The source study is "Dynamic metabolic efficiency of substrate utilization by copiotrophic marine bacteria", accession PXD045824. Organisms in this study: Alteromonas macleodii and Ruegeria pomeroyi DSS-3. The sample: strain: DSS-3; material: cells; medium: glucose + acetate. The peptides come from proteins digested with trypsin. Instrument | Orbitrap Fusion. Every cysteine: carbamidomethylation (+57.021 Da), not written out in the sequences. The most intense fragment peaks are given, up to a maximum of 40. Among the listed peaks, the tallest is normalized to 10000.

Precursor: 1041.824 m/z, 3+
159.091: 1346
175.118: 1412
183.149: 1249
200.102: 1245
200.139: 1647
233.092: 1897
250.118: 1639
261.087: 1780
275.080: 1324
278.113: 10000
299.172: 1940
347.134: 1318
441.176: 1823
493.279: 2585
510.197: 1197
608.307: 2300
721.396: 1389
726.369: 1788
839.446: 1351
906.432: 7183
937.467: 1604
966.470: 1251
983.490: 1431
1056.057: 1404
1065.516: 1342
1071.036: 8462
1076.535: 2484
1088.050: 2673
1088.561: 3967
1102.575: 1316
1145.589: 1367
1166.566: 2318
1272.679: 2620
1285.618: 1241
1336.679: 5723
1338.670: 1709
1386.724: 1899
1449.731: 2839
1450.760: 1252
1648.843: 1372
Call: YNYSFCNPIGCVAQIGLTQTDIDAM(ox)KK [strong, 90%]
Modified residues: oxidation on M25; Elemental formula: C135H211N35O44S3; Theoretical neutral mass: 3122.4511 Da; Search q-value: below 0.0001; Observed mass: 3122.450 Da
Peak assignments: [(250.12, "a2"), (261.09, "b2-NH3"), (278.11, "b2"), (299.17, "int VAQ"), (441.18, "b3"), (493.28, "y4"), (510.20, "b4-H2O"), (608.31, "y5"), (721.40, "y6"), (937.47, "y8"), (1056.06, "y20-CH4SO++"), (1065.52, "y9"), (1088.05, "y20++"), (1088.56, "y20++ isotope"), (1102.58, "y10-CH4SO"), (1166.57, "y10"), (1272.68, "y12-CH4SO"), (1336.68, "y12"), (1648.84, "y15")]